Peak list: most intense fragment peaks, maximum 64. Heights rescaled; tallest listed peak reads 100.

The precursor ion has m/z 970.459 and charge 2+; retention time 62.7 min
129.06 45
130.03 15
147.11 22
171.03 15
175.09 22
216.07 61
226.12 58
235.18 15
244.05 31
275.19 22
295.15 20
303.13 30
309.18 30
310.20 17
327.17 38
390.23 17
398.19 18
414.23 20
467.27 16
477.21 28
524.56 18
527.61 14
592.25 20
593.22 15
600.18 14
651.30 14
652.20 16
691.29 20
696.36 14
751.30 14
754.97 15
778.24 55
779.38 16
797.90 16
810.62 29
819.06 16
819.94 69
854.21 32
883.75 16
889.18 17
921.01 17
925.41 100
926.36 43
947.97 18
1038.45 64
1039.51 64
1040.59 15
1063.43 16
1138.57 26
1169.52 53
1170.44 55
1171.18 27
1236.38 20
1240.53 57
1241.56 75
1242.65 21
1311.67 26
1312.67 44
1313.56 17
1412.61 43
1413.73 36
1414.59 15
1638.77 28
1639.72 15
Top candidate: SQSPQTAAMIFSVDSDAGK [99%]
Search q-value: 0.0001; Precursor neutral mass: 1938.903 Da; Residues the ladder does not order: S1-Q2, P4-Q5, A17-G18
Peak annotations: 147.11: y1, 275.19: y3, 390.23: y4, 477.21: y5, 592.25: y6, 691.29: y7, 778.24: y8, 925.41: y9, 1038.45: y10, 1169.52: y11, 1240.53: y12, 1311.67: y13, 1412.61: y14, 216.07: b2, 303.13: b3, 129.06: y1-H2O, 779.38: y8+i, 926.36: y9+i, 1413.73: y14+i

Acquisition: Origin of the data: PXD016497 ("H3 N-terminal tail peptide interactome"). Biological source: Xenopus laevis. Conditions of this sample: material: egg extract; extract: biotinylated H3.3 N-terminal tail peptide pull-down, streptavidin beads. Protease used: trypsin. Data were collected with HCD fragmentation on Orbitrap Fusion. MS2 resolution: low (0.5 m/z tolerance).